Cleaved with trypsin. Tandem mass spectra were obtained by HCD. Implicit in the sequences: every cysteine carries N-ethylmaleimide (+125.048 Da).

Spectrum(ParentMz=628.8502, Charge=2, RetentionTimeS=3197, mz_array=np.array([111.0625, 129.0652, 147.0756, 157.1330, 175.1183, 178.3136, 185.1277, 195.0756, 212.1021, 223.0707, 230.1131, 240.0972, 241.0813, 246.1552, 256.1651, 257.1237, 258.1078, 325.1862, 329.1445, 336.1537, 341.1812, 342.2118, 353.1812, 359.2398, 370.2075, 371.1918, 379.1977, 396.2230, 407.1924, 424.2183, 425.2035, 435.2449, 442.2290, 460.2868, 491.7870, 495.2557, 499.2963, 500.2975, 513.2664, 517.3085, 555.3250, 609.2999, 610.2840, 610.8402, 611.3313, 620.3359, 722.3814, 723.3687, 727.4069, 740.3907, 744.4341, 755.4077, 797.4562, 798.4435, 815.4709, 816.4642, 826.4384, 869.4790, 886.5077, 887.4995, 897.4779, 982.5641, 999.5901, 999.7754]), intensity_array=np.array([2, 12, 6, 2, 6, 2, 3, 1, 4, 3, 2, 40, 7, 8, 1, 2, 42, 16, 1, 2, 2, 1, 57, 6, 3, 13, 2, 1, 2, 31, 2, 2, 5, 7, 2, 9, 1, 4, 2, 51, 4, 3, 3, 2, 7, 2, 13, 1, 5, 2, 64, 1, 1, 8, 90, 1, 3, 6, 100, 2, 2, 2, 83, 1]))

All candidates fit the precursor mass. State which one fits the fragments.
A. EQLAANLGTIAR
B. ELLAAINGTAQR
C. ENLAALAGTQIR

A (EQLAANLGTIAR).

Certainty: 0.99
Ions assigned: 175.1183: y1, 246.1552: y2, 359.2398: y3, 460.2868: y4, 517.3085: y5, 744.4341: y7, 815.4709: y8, 886.5077: y9, 999.5901: y10, 500.2975: y10++, 258.1078: b2, 371.1918: b3, 442.2290: b4, 513.2664: b5, 740.3907: b7, 342.2118: y3-NH3, 499.2963: y5-H2O, 727.4069: y7-NH3, 797.4562: y8-H2O, 798.4435: y8-NH3, 869.4790: y9-NH3, 435.2449: y9-NH3++, 982.5641: y10-NH3, 491.7870: y10-NH3++, 555.3250: y11-H2O++, 240.0972: b2-H2O, 241.0813: b2-NH3, 353.1812: b3-H2O, 424.2183: b4-H2O, 425.2035: b4-NH3, 495.2557: b5-H2O, 609.2999: b6-H2O, 610.2840: b6-NH3, 722.3814: b7-H2O, 723.3687: b7-NH3, 230.1131: a2, 620.3359: p-NH3++, 157.1330: internal LA-CO, 185.1277: internal LA, 256.1651: internal LAA, 257.1237: internal AAN, 370.2075: internal LAAN